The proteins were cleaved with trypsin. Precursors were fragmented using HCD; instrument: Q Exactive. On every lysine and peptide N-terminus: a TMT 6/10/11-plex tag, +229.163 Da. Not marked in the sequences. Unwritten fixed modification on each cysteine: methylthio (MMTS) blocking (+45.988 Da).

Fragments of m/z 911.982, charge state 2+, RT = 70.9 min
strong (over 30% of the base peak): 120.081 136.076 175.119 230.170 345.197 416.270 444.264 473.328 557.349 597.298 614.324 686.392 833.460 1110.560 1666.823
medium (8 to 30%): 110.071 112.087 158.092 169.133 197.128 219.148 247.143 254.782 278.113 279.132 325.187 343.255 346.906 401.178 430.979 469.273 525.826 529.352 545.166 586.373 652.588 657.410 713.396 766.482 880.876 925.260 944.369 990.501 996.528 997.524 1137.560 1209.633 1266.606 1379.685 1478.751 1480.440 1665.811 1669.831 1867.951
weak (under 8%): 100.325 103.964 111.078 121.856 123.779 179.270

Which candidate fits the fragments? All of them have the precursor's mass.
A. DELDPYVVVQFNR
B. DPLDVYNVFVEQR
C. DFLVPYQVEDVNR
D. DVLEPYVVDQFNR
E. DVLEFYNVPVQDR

Option E. Matches among the b and y ions: 3 for A, 3 for B, 3 for C, 9 for D and 16 for E.

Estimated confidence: almost certain
Annotation: 345.197 b1, 175.119 y1, 686.392 b4, 444.264 b2, 230.170 intact tag, 416.270 a2, 597.298 y5-NH3, 557.349 b3, 833.460 b5, 120.081 immonium F, 136.076 immonium Y, 614.324 y5, 1110.560 b7, 1137.560 y9, 325.187 internal PVQ, 278.113 internal YN, 713.396 y6, 1266.606 y10, 1379.685 y11, 990.501 y8, 158.092 y1-NH3, 197.128 internal VP, 169.133 internal VP-CO, 401.178 y3-NH3, 1478.751 y12, 1209.633 b8, 996.528 b6, 529.352 a3, 112.087 immonium R-NH3